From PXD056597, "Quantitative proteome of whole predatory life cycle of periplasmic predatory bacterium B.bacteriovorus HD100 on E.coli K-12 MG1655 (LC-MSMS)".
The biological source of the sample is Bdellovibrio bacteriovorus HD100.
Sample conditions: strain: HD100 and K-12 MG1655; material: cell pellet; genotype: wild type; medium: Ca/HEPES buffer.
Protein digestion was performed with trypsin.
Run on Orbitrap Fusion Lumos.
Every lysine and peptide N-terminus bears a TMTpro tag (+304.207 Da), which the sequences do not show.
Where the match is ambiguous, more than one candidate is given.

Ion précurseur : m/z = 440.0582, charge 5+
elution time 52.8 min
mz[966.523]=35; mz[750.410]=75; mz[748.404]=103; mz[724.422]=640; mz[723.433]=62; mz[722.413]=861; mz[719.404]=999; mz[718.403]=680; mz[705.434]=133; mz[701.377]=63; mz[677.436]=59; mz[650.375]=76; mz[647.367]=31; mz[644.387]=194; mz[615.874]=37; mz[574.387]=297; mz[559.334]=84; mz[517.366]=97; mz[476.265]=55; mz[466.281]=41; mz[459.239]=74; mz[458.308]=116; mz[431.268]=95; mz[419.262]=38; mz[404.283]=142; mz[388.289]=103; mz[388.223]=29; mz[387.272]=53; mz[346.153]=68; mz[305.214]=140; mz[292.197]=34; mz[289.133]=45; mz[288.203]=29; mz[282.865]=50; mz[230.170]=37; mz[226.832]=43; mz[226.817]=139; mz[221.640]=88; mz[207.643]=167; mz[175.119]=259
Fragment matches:
175.119 y1
221.640 b1++
288.203 y2
292.197 b2+++
305.214 intact tag
387.272 y3
458.308 y4
559.334 b5++
615.874 b6++
644.387 y5
966.523 y8
Leading candidate: HKADGIGHQWAVLR
ID confidence: 0.90
Lower-ranked matches: none
Molecular formula: C87[13C]14H160N26[15N]4O24
Theoretical neutral mass: 2195.2573 Da
Bond coverage: 9 of 13
Protein match: Peptidase S1 domain-containing protein (Bd0072, Q6MRK6)
Protein positions: 101-114
Organism: Bdellovibrio bacteriovorus
Neutral mass: 2195.255 Da
Order not shown by the fragments: A3-G5, G7-Q9